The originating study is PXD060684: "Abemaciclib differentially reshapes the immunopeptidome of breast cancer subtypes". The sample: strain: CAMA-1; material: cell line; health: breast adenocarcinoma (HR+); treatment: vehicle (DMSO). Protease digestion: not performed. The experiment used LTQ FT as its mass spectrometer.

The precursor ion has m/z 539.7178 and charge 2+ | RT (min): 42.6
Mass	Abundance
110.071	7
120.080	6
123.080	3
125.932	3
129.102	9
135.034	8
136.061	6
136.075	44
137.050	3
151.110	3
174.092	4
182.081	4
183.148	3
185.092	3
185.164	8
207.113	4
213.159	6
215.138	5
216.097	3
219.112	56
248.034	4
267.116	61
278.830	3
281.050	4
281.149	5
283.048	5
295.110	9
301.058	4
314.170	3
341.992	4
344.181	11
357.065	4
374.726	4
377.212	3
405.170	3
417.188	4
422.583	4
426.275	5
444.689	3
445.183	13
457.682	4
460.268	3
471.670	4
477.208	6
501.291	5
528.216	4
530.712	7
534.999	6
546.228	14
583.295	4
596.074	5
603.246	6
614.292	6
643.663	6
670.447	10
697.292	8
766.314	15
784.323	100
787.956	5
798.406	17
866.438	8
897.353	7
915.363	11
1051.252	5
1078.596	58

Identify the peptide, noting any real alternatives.
YMSGYHTGY
Confidence in the match: 99%
Alternative assignments: none

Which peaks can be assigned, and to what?
110.07 Imm-H, 136.08 Imm-Y, 182.08 y1, 267.12 a2, 295.11 b2, 445.18 internal-SGYH, 477.21 y4, 530.71 precursor-H2O^2, 697.29 y6, 766.31 y7-H2O, 784.32 y7, 897.35 b8, 915.36 y8

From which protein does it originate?
Survival motor neuron protein (SMN1, Q16637), residues 268 to 276.

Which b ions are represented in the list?
b2 and b8.

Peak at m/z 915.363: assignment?
The signal at m/z 915.363 is annotated y8: the last 8 residues (MSGYHTGY), charge 1+.